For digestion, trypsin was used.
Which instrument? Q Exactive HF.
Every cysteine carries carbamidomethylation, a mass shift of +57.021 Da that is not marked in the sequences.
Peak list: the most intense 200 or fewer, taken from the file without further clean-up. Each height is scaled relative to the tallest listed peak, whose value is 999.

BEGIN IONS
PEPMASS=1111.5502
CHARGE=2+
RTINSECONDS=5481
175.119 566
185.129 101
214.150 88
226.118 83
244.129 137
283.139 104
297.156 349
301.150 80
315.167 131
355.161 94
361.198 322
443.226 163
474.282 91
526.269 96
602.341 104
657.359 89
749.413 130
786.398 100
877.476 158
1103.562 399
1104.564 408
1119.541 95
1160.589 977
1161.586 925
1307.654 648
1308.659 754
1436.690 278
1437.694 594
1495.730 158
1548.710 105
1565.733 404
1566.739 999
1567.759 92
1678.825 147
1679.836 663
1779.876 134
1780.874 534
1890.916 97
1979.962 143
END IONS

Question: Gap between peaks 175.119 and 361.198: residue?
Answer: Subtraction gives 186.079, which matches the residue mass of tryptophan (W) (186.079).

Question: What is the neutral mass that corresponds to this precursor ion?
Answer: Applying (m/z − 1.00728) × 2 yields 2221.086 Da.

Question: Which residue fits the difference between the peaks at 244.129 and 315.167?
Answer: With a residue mass of 71.037, alanine (A) matches the gap of 71.038.

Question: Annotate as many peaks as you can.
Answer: 175.119 is y1, 226.118 is b2-H2O, 244.129 is b2, 283.139 is internal AQT-H2O, 297.156 is b3-H2O, 301.150 is internal AQT, 315.167 is b3, 355.161 is internal PEQ, 361.198 is y2, 443.226 is b4, 474.282 is y3, 526.269 is b5-H2O, 602.341 is y4, 657.359 is b6, 749.413 is y5, 786.398 is b7, 877.476 is y6, 1103.562 is y8, 1104.564 is y8 isotope, 1119.541 is b10, 1160.589 is y9, 1161.586 is y9 isotope, 1307.654 is y10, 1308.659 is y10 isotope, 1436.690 is y11, 1548.710 is y12-NH3, 1565.733 is y12, 1678.825 is y13, 1779.876 is y14, 1890.916 is y15-NH3

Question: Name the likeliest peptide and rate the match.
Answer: DKAQTLEEFGPEQFQLWR
Posterior probability: 99%

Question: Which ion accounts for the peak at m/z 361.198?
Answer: m/z 361.198: y2, the last 2 residues (WR), charge 1+.

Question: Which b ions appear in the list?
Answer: b2, b3, b4, b6, b7 and b10.

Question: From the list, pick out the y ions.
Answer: y1, y2, y3, y4, y5, y6, y8, y9, y10, y11, y12, y13 and y14.

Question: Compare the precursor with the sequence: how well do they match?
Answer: The mass error is +2.5 ppm, as the calculated m/z is 1111.5475.